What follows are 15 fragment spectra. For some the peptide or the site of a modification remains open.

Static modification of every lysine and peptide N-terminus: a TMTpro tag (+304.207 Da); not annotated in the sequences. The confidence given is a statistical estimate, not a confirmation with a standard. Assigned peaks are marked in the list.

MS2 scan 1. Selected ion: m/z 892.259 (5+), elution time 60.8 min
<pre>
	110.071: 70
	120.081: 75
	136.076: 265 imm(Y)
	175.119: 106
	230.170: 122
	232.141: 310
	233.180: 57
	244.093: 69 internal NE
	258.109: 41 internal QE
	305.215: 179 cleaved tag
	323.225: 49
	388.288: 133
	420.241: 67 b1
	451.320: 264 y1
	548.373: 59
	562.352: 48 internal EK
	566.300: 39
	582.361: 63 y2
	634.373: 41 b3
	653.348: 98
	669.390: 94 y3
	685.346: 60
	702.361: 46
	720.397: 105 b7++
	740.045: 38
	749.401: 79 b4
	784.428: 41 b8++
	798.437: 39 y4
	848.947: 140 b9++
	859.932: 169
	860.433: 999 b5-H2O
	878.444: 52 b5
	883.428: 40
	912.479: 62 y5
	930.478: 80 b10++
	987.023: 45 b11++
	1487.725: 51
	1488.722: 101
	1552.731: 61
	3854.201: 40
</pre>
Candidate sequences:
#1 DLTDEEKQEYLNEYEAEKIEYNESMK 0.99
Protein: SWI/SNF-related matrix-associated actin-dependent regulator of chromatin subfamily E member 1 (SMARCE1, Q969G3); Organism: Homo sapiens

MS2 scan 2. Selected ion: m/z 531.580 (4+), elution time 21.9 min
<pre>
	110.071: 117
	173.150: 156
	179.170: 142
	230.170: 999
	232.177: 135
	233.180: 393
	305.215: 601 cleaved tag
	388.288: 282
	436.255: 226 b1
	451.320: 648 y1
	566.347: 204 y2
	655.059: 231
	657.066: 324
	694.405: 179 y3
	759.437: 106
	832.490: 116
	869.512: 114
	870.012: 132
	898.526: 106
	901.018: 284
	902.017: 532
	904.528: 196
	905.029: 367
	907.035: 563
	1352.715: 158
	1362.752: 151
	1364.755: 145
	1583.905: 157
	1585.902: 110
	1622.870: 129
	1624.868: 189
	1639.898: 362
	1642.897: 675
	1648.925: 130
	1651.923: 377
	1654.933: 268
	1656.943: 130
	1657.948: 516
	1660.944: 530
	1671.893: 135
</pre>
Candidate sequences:
#1 MKEKQDK 0.90

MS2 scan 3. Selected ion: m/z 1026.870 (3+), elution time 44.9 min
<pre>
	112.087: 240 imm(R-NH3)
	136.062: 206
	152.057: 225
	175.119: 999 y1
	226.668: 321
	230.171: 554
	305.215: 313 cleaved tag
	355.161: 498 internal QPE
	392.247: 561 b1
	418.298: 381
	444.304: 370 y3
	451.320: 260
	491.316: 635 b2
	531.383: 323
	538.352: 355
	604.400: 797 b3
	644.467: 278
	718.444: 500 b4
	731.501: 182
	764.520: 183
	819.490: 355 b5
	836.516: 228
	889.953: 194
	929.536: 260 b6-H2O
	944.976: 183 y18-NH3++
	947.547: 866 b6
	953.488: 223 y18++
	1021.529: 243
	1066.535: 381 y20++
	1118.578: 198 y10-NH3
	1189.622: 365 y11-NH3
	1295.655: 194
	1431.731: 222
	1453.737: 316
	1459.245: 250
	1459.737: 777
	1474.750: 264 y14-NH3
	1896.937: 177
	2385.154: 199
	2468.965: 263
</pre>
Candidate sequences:
#1 SVLNTQPEQTNAGEVASSLSSTEIRR 0.90
Protein: Histone-lysine N-methyltransferase NSD3 (NSD3, Q9BZ95); Organism: Homo sapiens

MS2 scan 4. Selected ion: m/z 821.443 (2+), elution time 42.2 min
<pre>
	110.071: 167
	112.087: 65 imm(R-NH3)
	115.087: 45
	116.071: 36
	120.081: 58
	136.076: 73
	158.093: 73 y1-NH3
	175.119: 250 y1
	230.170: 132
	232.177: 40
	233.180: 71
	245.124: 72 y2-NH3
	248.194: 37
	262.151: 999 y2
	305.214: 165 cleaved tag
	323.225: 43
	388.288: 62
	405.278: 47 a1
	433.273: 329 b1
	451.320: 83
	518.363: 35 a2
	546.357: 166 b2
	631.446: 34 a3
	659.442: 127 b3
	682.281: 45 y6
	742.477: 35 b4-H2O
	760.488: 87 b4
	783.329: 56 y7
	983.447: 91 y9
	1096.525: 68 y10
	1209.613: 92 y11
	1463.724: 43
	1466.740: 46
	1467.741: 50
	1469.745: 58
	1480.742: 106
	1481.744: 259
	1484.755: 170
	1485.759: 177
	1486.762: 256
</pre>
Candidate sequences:
#1 QLITVTMSSDSR 0.99
Protein: Pyruvate dehydrogenase protein X component, mitochondrial (PDHX, O00330); Organism: Homo sapiens

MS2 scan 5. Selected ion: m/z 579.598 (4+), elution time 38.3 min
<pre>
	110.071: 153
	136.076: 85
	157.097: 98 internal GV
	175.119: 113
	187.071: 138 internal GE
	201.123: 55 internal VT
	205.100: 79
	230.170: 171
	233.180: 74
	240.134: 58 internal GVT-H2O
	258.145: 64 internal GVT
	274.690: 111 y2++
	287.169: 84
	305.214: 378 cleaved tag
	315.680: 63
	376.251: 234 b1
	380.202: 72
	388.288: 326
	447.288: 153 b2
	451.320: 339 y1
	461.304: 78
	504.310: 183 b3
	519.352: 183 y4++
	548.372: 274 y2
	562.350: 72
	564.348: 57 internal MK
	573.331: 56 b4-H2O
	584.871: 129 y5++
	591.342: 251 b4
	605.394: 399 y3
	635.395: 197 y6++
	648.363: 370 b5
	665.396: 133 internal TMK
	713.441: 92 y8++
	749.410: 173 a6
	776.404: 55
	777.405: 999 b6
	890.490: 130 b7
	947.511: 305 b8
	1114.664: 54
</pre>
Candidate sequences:
#1 AAGSGELGVTMKGPK 0.99
Protein: Filamin-B (FLNB, O75369); Organism: Homo sapiens

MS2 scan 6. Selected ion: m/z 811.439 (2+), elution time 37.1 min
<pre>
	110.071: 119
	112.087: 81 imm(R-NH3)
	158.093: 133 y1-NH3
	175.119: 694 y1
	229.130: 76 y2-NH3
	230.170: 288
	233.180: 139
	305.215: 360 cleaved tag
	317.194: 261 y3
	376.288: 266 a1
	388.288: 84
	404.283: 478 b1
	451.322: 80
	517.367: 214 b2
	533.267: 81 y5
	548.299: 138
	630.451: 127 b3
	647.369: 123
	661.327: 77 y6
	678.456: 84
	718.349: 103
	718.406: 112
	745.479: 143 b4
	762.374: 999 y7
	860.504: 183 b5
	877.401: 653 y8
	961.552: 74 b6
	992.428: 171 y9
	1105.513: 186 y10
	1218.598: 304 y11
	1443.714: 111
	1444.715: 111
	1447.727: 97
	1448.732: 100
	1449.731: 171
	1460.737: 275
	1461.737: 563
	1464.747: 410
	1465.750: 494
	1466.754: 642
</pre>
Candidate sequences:
#1 VLLDDTQSEAAR 0.99
Protein: Golgin subfamily B member 1 (GOLGB1, Q14789); Organism: Homo sapiens

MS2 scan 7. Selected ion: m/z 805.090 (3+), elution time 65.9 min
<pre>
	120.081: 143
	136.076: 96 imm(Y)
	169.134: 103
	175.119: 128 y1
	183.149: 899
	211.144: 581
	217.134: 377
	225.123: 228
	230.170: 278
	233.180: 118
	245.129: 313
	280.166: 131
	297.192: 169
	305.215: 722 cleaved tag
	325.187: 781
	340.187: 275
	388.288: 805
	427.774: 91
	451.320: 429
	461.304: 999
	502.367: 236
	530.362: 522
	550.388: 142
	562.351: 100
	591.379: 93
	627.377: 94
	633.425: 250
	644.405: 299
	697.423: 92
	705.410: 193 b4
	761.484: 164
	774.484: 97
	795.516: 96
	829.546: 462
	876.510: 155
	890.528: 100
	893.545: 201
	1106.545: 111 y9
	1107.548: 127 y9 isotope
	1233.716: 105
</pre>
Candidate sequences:
#1 ALSEIAGM[+15.9949]TLPYDTLDQVR 0.60

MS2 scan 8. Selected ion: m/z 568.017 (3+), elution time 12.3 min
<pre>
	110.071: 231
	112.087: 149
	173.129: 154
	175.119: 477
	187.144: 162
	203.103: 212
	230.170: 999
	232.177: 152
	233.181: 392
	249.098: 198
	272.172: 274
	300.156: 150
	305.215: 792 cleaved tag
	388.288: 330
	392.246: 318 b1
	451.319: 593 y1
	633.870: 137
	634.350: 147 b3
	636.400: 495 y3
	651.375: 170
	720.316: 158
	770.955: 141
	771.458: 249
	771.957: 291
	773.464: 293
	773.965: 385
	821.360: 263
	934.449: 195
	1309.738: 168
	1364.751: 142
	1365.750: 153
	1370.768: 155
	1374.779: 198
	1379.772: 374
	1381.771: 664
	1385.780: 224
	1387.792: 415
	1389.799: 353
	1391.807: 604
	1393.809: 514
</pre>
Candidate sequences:
#1 SQNKGQK 0.90
Protein: Nucleolar RNA helicase 2 (DDX21, Q9NR30); Organism: Homo sapiens

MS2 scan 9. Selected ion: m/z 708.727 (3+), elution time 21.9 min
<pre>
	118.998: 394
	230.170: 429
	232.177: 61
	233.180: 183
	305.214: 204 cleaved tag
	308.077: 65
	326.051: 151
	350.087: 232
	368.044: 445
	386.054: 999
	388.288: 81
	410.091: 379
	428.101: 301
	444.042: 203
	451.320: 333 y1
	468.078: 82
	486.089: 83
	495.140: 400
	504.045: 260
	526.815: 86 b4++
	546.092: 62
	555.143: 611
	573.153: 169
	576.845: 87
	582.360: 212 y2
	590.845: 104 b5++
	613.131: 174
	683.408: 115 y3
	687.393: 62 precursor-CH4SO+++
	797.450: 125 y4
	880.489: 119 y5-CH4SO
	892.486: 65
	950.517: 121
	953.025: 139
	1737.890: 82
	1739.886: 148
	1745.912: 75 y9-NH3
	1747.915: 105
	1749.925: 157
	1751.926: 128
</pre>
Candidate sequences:
#1 GKEEQM[+15.9949]NTMK 0.90
Protein: Kinectin (KTN1, Q86UP2); Organism: Homo sapiens

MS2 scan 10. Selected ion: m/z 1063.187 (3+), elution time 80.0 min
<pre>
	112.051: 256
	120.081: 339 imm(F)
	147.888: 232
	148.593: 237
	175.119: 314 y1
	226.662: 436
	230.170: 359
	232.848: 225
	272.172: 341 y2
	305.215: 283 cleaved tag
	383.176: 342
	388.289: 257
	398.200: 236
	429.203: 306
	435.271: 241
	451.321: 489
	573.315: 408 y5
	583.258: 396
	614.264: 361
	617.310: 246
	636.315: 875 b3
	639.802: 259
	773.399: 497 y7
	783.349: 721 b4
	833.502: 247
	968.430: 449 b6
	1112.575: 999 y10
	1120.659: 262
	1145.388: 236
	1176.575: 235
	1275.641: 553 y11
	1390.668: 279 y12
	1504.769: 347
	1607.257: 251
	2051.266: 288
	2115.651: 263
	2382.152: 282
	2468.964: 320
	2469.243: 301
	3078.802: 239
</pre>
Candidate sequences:
#1 DSEM[+15.9949]GQQSLLFQIDYPEIAEGIMPR 0.90
Protein: Splicing factor 3A subunit 2 (SF3A2, Q15428); Organism: Homo sapiens

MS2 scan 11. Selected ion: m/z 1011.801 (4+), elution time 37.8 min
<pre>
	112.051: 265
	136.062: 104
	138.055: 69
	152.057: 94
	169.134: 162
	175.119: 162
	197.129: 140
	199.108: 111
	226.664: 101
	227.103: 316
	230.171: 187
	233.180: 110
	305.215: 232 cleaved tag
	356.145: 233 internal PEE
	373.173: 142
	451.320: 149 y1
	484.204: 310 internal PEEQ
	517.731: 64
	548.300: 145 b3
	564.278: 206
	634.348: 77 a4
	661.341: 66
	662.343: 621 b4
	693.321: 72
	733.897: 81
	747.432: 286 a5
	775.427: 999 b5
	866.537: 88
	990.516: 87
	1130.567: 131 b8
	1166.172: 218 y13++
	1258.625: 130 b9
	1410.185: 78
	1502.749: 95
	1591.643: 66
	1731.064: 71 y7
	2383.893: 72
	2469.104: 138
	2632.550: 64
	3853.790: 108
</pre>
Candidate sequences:
#1 AGDNIPEEQPVASTPTTVSDGENKKDK 0.90
Protein: Thioredoxin-related transmembrane protein 2 (TMX2, Q9Y320); Organism: Homo sapiens

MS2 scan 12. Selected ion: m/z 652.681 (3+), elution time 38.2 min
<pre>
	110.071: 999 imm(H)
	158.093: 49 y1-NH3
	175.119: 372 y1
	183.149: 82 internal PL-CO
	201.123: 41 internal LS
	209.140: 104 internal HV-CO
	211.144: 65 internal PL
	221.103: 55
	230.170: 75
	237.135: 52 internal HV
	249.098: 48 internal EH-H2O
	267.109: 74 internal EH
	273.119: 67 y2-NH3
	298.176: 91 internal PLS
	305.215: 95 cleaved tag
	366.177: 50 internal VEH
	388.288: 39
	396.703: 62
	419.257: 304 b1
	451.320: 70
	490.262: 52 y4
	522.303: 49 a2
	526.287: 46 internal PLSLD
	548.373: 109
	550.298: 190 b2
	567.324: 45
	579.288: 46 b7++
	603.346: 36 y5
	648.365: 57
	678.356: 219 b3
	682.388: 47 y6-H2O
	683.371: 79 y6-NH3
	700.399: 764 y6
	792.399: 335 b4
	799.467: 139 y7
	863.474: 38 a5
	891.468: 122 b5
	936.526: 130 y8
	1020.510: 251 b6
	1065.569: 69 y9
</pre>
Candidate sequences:
#1 NMQNVEHVPLSLDR 0.99
Protein: Proteasome subunit beta type-1 (PSMB1, P20618); Organism: Homo sapiens

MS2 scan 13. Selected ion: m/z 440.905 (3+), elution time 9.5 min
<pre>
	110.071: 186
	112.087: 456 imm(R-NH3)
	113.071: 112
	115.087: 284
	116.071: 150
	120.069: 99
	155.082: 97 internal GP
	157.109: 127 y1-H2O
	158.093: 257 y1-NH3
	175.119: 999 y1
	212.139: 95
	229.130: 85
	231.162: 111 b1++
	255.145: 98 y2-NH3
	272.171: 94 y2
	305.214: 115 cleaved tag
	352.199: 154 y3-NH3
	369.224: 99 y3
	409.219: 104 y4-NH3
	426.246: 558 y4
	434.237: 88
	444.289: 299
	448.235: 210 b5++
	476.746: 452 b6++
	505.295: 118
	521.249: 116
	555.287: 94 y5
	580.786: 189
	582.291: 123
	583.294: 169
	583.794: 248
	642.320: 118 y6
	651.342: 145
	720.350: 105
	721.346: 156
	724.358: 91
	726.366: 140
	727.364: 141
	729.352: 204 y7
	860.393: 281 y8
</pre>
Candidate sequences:
#1 RMSSEGPPR 0.99
Protein: Ataxin-2 (ATXN2, Q99700); Organism: Homo sapiens

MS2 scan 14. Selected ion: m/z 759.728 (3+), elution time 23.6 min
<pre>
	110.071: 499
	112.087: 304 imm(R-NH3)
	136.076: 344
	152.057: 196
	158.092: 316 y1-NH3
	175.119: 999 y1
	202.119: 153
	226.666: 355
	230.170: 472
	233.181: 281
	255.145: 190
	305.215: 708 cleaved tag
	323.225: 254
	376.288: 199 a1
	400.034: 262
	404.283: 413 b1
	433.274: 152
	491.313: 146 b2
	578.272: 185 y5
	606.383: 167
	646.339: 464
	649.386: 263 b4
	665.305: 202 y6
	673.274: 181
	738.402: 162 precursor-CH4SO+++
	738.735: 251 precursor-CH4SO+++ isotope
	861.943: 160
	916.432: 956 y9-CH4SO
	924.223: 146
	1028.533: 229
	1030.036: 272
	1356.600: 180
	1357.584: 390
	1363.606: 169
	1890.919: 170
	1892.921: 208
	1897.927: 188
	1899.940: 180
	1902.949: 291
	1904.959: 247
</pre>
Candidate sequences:
#1 VSASSKEPAM[+15.9949]SMNSAR 0.90
Protein: WD repeat and HMG-box DNA-binding protein 1 (WDHD1, O75717); Organism: Homo sapiens

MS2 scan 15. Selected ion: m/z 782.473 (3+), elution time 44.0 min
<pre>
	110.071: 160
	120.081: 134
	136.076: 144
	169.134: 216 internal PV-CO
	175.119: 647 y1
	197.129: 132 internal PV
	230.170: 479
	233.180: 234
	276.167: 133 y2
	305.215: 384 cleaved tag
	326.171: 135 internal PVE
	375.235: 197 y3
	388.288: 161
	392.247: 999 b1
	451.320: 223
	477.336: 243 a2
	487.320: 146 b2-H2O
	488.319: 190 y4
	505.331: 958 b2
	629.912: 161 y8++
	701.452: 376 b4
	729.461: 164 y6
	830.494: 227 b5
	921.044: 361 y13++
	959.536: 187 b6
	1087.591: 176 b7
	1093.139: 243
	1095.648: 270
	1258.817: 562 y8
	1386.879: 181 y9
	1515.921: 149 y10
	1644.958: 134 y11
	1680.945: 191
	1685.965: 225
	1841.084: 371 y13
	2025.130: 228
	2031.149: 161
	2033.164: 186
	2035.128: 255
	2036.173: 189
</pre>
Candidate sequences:
#1 SLPVEEQPKQIIVTR 0.99
Protein: Pre-mRNA-processing-splicing factor 8 (PRPF8, Q6P2Q9); Organism: Homo sapiens

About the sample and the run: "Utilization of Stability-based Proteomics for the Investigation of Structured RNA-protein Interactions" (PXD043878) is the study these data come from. The sample was sourced from Homo sapiens. Cleavage enzyme: trypsin. Which instrument and fragmentation? Orbitrap Exploris 480 and HCD.